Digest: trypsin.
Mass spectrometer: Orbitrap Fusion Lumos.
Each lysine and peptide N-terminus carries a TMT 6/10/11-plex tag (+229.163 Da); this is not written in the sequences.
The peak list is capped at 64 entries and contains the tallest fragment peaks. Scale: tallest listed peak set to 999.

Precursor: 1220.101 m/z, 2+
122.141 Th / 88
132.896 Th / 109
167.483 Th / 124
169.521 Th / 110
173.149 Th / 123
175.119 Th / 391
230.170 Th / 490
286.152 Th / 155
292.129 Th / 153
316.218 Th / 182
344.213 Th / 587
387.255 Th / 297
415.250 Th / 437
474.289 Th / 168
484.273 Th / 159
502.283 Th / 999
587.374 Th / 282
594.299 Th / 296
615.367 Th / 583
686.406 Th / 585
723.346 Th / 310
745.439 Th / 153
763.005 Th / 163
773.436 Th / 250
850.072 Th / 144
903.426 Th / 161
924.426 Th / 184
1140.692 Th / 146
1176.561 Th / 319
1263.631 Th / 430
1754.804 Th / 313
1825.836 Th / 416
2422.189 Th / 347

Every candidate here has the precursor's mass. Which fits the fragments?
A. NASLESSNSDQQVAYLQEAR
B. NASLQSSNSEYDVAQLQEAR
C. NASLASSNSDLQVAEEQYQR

Select C (NASLASSNSDLQVAEEQYQR). The number of matched b and y ions is 5 for A, 5 for B and 11 for C.

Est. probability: 99%
Labelled peaks: 175.12 is y1+, 230.17 is cleaved tag, 286.15 is y2-NH3+, 292.13 is QY internal, 316.22 is a1+, 344.21 is b1+, 387.26 is a2+, 415.25 is b2+, 474.29 is a3+, 484.27 is b3-H2O+, 502.28 is b3+, 587.37 is a4+, 594.30 is y4+, 615.37 is b4+, 686.41 is b5+, 723.35 is y5+, 745.44 is a6+, 773.44 is b6+, 1176.56 is b10+, 1263.63 is y10+